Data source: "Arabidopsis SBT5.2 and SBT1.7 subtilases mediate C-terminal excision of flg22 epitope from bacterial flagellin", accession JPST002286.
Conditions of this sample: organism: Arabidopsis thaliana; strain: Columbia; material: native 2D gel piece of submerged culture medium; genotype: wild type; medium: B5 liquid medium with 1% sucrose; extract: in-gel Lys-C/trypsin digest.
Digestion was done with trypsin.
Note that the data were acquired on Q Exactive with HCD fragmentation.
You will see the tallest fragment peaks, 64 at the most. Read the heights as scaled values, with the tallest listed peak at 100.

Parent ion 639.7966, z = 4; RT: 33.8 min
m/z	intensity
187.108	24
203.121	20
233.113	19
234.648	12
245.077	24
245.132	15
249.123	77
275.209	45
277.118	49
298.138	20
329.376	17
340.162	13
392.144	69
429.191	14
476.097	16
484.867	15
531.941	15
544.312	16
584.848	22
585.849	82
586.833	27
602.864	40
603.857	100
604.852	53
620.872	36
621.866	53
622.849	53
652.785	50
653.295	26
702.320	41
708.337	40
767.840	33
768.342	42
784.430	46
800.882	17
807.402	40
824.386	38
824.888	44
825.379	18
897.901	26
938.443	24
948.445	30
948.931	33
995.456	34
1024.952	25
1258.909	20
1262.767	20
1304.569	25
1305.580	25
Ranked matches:
  GIFEDVTM(+15.99)IMVGDHGMVGTC(+57.02)DKK (0.98)
Elemental formula: C107H174N28O36S4 | Theoretical neutral mass: 2555.1528 Da | Share of listed intensity explained: 39% | Cleavages seen: 11 of 22 | Neutral mass: 2555.157 Da
What each peak is:
187.108	24	y3-NH3++
203.121	20	n/a
233.113	19	n/a
234.648	12	n/a
245.077	24	n/a
245.132	15	n/a
249.123	77	n/a
275.209	45	y2
277.118	49	n/a
298.138	20	n/a
329.376	17	n/a
340.162	13	n/a
392.144	69	internal FED
429.191	14	n/a
476.097	16	n/a
484.867	15	n/a
531.941	15	n/a
544.312	16	n/a
584.848	22	n/a
585.849	82	n/a
586.833	27	n/a
602.864	40	n/a
603.857	100	n/a
604.852	53	n/a
620.872	36	n/a
621.866	53	n/a
622.849	53	n/a
652.785	50	y12++
653.295	26	n/a
702.320	41	y13++
708.337	40	y6
767.840	33	y14++
768.342	42	y14++ isotope
784.430	46	n/a
800.882	17	n/a
807.402	40	y7
824.386	38	y15++
824.888	44	y15++ isotope
825.379	18	n/a
897.901	26	y16++
938.443	24	y8
948.445	30	y17++
948.931	33	n/a
995.456	34	y9
1024.952	25	n/a
1258.909	20	n/a
1262.767	20	n/a
1304.569	25	y12
1305.580	25	y12 isotope